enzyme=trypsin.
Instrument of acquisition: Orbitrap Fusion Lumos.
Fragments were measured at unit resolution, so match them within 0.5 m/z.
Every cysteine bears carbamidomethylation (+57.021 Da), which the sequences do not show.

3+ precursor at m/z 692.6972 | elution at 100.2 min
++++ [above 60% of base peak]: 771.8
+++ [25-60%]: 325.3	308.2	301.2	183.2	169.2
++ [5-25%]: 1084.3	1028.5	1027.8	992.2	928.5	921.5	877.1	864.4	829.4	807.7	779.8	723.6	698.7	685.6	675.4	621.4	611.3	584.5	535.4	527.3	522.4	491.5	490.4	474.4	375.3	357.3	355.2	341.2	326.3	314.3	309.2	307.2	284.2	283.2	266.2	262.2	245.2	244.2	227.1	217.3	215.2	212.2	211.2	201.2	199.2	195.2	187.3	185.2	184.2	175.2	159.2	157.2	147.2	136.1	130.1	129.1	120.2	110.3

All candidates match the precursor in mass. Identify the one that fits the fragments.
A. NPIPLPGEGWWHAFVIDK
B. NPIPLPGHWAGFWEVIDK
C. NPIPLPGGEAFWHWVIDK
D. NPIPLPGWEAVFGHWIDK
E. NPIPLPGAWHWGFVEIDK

A, which is NPIPLPGEGWWHAFVIDK.

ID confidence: 99%
Fragment assignments: 771.8: y13^2; 308.2: b3-NH3; 325.3: b3; 120.2: immonium F; 244.2: y2-H2O; 262.2: y2; 159.2: immonium W; 147.2: y1; 375.3: y3; 129.1: y1-H2O; 195.2: b2-NH3; 685.6: y11-H2O^2; 621.4: y5; 307.2: b3-H2O; 357.3: y3-H2O; 829.4: y7; 110.3: immonium H; 522.4: b10-H2O^2; 535.4: b5; 474.4: y4